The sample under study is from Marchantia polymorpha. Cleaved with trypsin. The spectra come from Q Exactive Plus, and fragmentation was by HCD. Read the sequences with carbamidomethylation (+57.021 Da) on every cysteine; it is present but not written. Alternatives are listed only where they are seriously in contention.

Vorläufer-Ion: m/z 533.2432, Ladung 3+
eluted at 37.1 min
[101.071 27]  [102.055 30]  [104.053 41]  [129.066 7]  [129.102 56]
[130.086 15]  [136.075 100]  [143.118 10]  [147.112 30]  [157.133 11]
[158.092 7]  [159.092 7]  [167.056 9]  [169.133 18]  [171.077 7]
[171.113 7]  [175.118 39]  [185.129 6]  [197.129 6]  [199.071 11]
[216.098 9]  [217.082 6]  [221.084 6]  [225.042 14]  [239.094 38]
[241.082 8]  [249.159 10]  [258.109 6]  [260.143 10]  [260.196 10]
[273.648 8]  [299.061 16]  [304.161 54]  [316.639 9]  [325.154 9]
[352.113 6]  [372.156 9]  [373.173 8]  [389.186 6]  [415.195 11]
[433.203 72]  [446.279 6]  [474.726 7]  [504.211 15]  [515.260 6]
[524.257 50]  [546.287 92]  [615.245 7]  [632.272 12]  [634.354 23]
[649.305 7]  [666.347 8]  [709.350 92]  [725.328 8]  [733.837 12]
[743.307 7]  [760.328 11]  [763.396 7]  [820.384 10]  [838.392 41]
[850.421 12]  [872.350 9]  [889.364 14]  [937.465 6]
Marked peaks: [(175.12, "y1"), (304.16, "y2"), (433.20, "y3"), (546.29, "y4"), (273.65, "y4++"), (709.35, "y5"), (838.39, "y6"), (733.84, "y11++"), (260.14, "b2"), (389.19, "b3"), (504.21, "b4"), (632.27, "b5"), (316.64, "b5++"), (760.33, "b6"), (889.36, "b7"), (158.09, "y1-NH3"), (415.20, "y3-H2O"), (820.38, "y6-H2O"), (474.73, "y7-H2O++"), (725.33, "y11-NH3++"), (372.16, "b3-NH3"), (615.25, "b5-NH3"), (743.31, "b6-NH3"), (872.35, "b7-NH3"), (258.11, "int. QE"), (373.17, "int. KED"), (101.07, "imm Q"), (102.06, "imm E"), (104.05, "imm M"), (136.08, "imm Y")]
Match: MKEDQQEYLEER
How sure: firm
Modified residues: none; Chemical formula: C66H104N18O26S; Error: -0.8 ppm; Bonds covered: 11 of 11; Order not shown by the fragments: none